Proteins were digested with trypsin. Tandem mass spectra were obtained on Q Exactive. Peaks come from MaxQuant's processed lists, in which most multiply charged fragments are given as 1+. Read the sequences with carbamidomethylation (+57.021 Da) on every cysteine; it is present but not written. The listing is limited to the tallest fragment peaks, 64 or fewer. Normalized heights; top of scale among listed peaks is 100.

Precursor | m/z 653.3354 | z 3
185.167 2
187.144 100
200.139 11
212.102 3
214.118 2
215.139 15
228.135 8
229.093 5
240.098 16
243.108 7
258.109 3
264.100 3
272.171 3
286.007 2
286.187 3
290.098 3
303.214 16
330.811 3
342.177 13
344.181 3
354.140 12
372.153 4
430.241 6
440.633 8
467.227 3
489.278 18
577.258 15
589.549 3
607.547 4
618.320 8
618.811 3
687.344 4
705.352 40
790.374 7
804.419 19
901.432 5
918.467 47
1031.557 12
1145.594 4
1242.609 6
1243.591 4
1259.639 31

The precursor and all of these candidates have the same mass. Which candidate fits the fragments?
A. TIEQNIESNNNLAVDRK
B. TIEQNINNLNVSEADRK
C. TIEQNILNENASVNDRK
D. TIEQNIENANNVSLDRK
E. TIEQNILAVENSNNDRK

B. Ion matches (b and y): 4 for A, 11 for B, 4 for C, 4 for D and 4 for E.

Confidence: very strong
Assigned peaks: 303.214: y2, 489.278: y4, 618.320: y5, 705.352: y6, 804.419: y7, 918.467: y8, 1031.557: y9, 1145.594: y10, 1259.639: y11, 215.139: b2, 344.181: b3, 286.187: y2-17, 687.344: y6-18, 901.432: y8-17, 1242.609: y11-17, 187.144: a2, 200.139: int. NI-28, 214.118: int. NV, 228.135: int. NI, 229.093: int. NN, 240.098: int. EQ-18, 243.108: int. QN, 258.109: int. EQ, 342.177: int. NIN, 354.140: int. EQN-18, 372.153: int. EQN